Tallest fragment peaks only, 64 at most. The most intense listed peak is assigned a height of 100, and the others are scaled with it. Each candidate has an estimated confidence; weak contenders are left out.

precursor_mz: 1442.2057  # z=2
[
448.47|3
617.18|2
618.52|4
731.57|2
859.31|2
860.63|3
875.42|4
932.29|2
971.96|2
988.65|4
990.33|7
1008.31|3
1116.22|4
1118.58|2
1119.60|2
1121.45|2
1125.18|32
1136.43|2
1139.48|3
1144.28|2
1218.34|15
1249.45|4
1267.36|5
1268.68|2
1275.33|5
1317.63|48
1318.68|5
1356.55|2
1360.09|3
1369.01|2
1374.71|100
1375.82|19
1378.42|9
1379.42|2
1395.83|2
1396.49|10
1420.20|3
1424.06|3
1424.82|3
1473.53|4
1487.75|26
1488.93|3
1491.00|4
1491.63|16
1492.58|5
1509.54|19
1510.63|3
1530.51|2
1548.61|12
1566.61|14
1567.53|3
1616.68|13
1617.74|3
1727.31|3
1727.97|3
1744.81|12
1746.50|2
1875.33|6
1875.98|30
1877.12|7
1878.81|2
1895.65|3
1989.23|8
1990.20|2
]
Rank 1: MSETWPYIMQEIGPTMQELGISTLK (99%)
Mods: none | Precursor mass error: +2.2 ppm | Bonds covered: 14 of 24 | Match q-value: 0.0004
Explained peaks:
m/z 618.52: y6
m/z 731.57: y7
m/z 860.63: y8
m/z 988.65: y9
m/z 1317.63: y12
m/z 1374.71: y13
m/z 1487.75: y14
m/z 1616.68: y15
m/z 1744.81: y16
m/z 1875.98: y17
m/z 1989.23: y18
m/z 1125.18: y20^2+
m/z 1218.34: y21^2+
m/z 1268.68: y22^2+
m/z 1008.31: b8
m/z 1139.48: b9
m/z 1267.36: b10
m/z 1396.49: b11
m/z 1509.54: b12
m/z 1566.61: b13
m/z 1895.65: b16
m/z 1356.55: y13-H2O
m/z 617.18: b5-H2O
m/z 990.33: b8-H2O
m/z 1121.45: b9-H2O
m/z 1249.45: b10-H2O
m/z 1378.42: b11-H2O
m/z 1491.63: b12-H2O
m/z 1548.61: b13-H2O
m/z 1878.81: b16-NH3
m/z 1318.68: y12 M+1
m/z 1375.82: y13 M+1
m/z 1488.93: y14 M+1
m/z 1510.63: b12 M+1
m/z 1567.53: b13 M+1
m/z 1617.74: y15 M+1
m/z 1877.12: y17 M+1
m/z 1990.20: y18 M+1

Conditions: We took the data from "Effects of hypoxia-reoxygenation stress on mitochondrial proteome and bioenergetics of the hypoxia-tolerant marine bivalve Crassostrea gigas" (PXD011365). Material from Magallana gigas was analysed. Sample conditions: material: gill mitochondria. The protease here was trypsin. The experiment used CID for fragmentation. MS2 resolution: low (0.5 m/z tolerance).